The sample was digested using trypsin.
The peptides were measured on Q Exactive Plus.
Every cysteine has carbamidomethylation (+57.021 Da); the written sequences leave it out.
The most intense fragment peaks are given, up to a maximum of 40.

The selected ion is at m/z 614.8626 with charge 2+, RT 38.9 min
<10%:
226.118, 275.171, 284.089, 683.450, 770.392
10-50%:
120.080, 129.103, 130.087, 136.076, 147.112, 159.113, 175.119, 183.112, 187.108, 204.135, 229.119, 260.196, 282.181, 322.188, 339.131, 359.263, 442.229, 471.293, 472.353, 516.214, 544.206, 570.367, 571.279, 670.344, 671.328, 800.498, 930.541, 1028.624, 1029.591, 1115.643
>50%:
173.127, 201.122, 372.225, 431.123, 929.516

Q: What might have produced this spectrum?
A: ISVEDNVLVIK
Match confidence: 0.99

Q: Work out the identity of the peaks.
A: 129.10 is y1-H2O | 130.09 is y1-NH3 | 147.11 is y1 | 159.11 is internal SV-CO | 173.13 is a2 | 183.11 is b2-H2O | 187.11 is internal SV | 201.12 is b2 | 229.12 is internal VE | 260.20 is y2 | 282.18 is b3-H2O | 359.26 is y3 | 442.23 is internal DNVL | 472.35 is y4 | 800.50 is y7 | 929.52 is y8 | 1115.64 is y10